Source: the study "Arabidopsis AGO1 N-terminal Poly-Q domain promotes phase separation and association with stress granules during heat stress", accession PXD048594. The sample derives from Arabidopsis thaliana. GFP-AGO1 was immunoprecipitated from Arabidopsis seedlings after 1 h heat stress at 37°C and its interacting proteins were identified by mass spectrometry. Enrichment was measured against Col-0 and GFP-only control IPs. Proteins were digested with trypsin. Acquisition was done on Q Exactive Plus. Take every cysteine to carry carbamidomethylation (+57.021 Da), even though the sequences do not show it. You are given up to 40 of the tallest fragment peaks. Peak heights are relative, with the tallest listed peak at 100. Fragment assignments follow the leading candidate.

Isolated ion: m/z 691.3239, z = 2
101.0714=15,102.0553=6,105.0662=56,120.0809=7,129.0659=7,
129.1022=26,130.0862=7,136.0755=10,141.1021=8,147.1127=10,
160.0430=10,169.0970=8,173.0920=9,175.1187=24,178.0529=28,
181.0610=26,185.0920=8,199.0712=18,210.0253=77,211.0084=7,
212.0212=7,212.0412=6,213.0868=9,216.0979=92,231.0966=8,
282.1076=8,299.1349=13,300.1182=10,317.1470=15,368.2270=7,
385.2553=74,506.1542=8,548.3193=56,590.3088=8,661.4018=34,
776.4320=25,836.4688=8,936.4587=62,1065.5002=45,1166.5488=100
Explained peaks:
  101.0714 Q immonium
  102.0553 E immonium
  136.0755 Y immonium
  175.1187 y(1)
  199.0712 b(2)-NH3
  213.0868 int TE-H2O
  216.0979 b(2)
  231.0966 int TE
  299.1349 b(3)-H2O
  300.1182 b(3)-NH3
  317.1470 b(3)
  368.2270 y(3)-NH3
  385.2553 y(3)
  506.1542 int TECD
  548.3193 y(4)
  661.4018 y(5)
  776.4320 y(6)
  936.4587 y(7)
  1065.5002 y(8)
  1166.5488 y(9)
ID: SQTECDIYPLR (secure)
Calculated mass: 1380.6344 Da; Precursor error: -0.8 ppm; Share of listed intensity explained: 66%; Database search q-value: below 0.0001; Protein match: Beta-glucuronidase (gus, Q93VY4); Location: 258-268; Precursor neutral mass: 1380.633 Da